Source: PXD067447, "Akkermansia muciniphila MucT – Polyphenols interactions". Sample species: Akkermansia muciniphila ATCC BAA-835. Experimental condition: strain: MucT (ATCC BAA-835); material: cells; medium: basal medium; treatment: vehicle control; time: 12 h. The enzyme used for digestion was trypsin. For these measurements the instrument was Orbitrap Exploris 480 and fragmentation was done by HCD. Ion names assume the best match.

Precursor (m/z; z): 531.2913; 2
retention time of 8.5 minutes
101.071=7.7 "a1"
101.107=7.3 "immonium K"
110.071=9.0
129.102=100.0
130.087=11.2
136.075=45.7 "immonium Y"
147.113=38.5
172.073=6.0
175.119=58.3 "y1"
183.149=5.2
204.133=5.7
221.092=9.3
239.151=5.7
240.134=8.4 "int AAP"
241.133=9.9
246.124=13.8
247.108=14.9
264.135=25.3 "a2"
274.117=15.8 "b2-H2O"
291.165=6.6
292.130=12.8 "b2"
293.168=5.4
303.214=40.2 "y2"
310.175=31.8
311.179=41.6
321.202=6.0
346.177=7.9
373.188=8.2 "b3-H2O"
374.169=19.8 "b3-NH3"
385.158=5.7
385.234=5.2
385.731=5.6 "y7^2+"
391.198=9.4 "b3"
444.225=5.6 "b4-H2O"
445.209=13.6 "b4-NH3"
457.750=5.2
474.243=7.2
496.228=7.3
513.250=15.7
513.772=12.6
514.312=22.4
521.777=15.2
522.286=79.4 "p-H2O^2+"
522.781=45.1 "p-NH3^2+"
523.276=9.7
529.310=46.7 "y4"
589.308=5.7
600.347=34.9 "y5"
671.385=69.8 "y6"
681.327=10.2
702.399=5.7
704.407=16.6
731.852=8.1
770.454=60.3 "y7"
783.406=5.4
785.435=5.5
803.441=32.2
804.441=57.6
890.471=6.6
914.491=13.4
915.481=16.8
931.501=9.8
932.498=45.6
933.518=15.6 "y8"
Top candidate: QYVAAPEKR
Conf.: firm, 99%
Modified residues: none
Chemical formula: C47H76N14O14
Mass error: +1.4 ppm
Intensity explained: 49%
Bond coverage: 7 of 8
Source protein: UvrABC system protein B (uvrB, B2ULI9)
Protein positions: 247-255
Species: Akkermansia muciniphila
Measured neutral mass: 1060.568 Da
Order not fixed by the main ion series: P6-E7